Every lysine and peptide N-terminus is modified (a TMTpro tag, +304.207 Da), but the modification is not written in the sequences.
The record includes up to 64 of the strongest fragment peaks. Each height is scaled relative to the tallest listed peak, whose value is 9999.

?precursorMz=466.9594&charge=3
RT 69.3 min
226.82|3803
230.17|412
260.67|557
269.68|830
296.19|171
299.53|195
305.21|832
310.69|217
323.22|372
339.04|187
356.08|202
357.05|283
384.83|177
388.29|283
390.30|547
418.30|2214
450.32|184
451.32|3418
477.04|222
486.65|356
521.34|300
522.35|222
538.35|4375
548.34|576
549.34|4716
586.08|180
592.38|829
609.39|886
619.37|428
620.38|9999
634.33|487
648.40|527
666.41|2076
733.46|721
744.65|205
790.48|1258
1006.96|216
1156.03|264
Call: LMALGASK
Confidence: very strong, 99%
Mods: only the fixed ones | Error: +0.2 ppm | Share of listed intensity explained: 78% | Cleavages seen: 7 of 7 | Neutral mass: 1397.856 Da | Order not fixed by the main ion series: none
Annotation: 260.67 is y(2)-H2O^2+; 269.68 is y(2)^2+; 296.19 is y(3)-H2O^2+; 305.21 is tag ion; 390.30 is a(1); 418.30 is b(1); 451.32 is y(1); 521.34 is a(2); 538.35 is y(2); 549.34 is b(2); 592.38 is a(3); 609.39 is y(3); 620.38 is b(3); 648.40 is y(4)-H2O; 666.41 is y(4); 733.46 is b(4); 790.48 is b(5)

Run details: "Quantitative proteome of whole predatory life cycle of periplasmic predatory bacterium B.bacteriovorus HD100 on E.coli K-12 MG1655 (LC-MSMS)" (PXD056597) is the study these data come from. The specimen is from Bdellovibrio bacteriovorus HD100. Conditions of this sample: strain: HD100 and K-12 MG1655; material: cell pellet; genotype: wild type; medium: Ca/HEPES buffer. The digesting enzyme was trypsin. The peptides were measured on Orbitrap Fusion Lumos.